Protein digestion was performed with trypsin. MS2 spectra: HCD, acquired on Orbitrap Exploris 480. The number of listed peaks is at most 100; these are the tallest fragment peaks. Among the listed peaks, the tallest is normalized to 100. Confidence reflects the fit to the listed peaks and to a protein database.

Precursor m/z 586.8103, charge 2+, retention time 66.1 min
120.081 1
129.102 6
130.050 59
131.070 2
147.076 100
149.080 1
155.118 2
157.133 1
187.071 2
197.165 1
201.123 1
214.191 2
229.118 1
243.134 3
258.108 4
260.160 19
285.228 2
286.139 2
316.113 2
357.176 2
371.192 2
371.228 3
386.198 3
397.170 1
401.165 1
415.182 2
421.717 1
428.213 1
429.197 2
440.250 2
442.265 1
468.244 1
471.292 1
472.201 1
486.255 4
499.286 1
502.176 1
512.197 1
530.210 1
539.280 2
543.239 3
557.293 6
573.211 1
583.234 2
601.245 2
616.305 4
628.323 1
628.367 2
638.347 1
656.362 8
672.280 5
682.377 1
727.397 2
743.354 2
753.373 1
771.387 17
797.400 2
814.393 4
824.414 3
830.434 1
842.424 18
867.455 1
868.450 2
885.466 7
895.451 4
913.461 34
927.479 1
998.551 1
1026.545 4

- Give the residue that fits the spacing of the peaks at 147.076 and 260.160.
  Subtraction gives 113.084, which matches the residue mass of leucine or isoleucine (L/I) (113.084).

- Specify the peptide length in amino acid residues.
  Peptide length = 11 residues.

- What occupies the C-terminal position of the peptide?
  Q (glutamine).

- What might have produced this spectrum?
  KIEDAVDAAIQ
Probability: 99%

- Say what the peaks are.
    147.08 y1
  130.05 y1-17
  913.46 b9
  260.16 y2
  842.42 b8
  771.39 b7
  656.36 b6
  885.47 a9
  557.29 b5
  1026.55 b10
  895.45 b9-18
  486.26 b4
  258.11 int. DAA
  386.20 b7^2+
  371.23 b3
  824.41 b8-18
  243.13 y2-17
  628.37 a6
  357.18 int. AVDA
  187.07 int. DA
  214.19 a2
  415.18 int. EDAV
  316.11 int. EDA
  286.14 int. DAV
  539.28 b5-18
  371.19 int. DAAI
  429.20 int. IEDA
  998.55 a10
  753.37 b7-18
  468.24 b4-18
  421.72 b8^2+
  401.17 int. DAVD
  638.35 b6-18